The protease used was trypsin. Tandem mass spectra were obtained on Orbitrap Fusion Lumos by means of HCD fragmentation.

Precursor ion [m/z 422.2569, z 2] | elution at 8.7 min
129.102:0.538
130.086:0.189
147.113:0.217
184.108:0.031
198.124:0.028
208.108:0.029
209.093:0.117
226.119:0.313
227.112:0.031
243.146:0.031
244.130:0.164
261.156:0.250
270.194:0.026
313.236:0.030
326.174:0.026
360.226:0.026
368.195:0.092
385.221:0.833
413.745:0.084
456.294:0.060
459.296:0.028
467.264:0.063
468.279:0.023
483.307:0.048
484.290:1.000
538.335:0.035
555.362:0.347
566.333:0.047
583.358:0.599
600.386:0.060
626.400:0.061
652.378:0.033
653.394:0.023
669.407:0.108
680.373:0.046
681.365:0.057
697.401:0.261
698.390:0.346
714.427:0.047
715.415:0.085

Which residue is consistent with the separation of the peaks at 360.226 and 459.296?
The peaks are 99.070 apart, matching valine (V) with residue mass 99.068.

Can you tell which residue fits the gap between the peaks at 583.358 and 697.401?
gap=114.043; residue=asparagine (N); residue mass=114.043

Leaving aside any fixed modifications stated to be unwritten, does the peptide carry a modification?
The answer is no.

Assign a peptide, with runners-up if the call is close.
RLDVVNK - 99%

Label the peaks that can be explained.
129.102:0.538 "y1-H2O"
130.086:0.189 "y1-NH3"
147.113:0.217 "y1"
184.108:0.031 "?"
198.124:0.028 "?"
208.108:0.029 "?"
209.093:0.117 "?"
226.119:0.313 "?"
227.112:0.031 "?"
243.146:0.031 "y2-H2O"
244.130:0.164 "y2-NH3"
261.156:0.250 "y2"
270.194:0.026 "b2"
313.236:0.030 "?"
326.174:0.026 "?"
360.226:0.026 "y3"
368.195:0.092 "b3-NH3"
385.221:0.833 "b3"
413.745:0.084 "precursor-NH3^2+"
456.294:0.060 "a4"
459.296:0.028 "y4"
467.264:0.063 "b4-NH3"
468.279:0.023 "?"
483.307:0.048 "?"
484.290:1.000 "b4"
538.335:0.035 "?"
555.362:0.347 "a5"
566.333:0.047 "b5-NH3"
583.358:0.599 "b5"
600.386:0.060 "?"
626.400:0.061 "?"
652.378:0.033 "?"
653.394:0.023 "?"
669.407:0.108 "a6"
680.373:0.046 "b6-NH3"
681.365:0.057 "?"
697.401:0.261 "b6"
698.390:0.346 "?"
714.427:0.047 "?"
715.415:0.085 "?"

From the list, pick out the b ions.
b2, b3, b4, b5 and b6.